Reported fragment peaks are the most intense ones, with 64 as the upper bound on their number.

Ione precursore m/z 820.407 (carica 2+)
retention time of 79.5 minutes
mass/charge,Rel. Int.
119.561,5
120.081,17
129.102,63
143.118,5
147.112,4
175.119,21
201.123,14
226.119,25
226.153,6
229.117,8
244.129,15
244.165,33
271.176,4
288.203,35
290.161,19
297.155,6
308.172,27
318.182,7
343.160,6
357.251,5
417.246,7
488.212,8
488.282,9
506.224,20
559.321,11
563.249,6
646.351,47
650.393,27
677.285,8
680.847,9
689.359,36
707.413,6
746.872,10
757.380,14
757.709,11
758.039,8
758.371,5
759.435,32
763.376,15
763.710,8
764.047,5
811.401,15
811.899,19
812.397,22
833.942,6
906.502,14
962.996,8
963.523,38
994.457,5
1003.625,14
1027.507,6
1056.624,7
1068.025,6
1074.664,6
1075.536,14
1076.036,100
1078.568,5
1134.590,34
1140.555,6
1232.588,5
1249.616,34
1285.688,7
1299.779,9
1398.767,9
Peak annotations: [(175.119, "y1 +R"), (288.203, "y2 +L"), (417.246, "y3 +E"), (488.282, "y4 +A"), (559.321, "y5 +A"), (646.351, "y6 +S"), (759.435, "y7 +I"), (906.502, "y8 +F"), (963.523, "y9 +G"), (1134.590, "y11 +GN"), (1249.616, "y12 +D"), (689.359, "y13++ +K"), (746.872, "y14++ +D"), (506.224, "b4"), (563.249, "b5 +G"), (677.285, "b6 +N"), (994.457, "b9 +GFI"), (271.176, "y2-NH3"), (1232.588, "y12-NH3"), (680.847, "y13-NH3++"), (488.212, "b4-H2O"), (811.401, "precursor-H2O++"), (811.899, "precursor-NH3++"), (201.123, "internal IS"), (244.129, "internal DK"), (318.182, "internal GFI"), (120.081, "Imm-F"), (812.397, "precursor-NH3++ isotope")]
Top hit: FDKDGNGFISAAELR, 0.99
Matched intensity: 49%; Residues the ladder does not order: none

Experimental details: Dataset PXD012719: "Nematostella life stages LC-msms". The analysed material came from Nematostella vectensis. The protease used was trypsin. Mass spectrometer Q Exactive, fragmentation HCD.